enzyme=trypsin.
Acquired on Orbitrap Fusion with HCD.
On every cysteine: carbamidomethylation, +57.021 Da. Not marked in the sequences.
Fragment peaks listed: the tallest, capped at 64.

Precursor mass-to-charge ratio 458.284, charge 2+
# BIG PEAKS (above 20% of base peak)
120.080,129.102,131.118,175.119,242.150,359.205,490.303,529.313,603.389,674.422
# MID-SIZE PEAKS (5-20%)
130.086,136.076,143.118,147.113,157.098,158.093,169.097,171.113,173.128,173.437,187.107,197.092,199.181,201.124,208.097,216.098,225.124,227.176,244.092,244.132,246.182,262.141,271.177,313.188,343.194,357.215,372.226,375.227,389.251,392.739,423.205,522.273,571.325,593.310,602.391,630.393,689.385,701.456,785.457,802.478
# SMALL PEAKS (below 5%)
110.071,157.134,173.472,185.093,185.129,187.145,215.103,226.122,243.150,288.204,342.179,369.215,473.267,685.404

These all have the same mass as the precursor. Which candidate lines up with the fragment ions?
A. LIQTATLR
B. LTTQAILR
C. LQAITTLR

C = LQAITTLR. Matching the b and y ions to the spectrum gives 6 for A, 3 for B and 9 for C.

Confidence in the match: 99%
Ions assigned:
175.119: y_1
288.204: y_2
389.251: y_3
490.303: y_4
603.389: y_5
674.422: y_6
802.478: y_7
242.150: b_2
313.188: b_3
158.093: y_1-NH3
271.177: y_2-NH3
372.226: y_3-NH3
473.267: y_4-NH3
785.457: y_7-NH3
392.739: y_7-H2O^2+
225.124: b_2-NH3
157.134: internal-AI-CO
185.129: internal-AI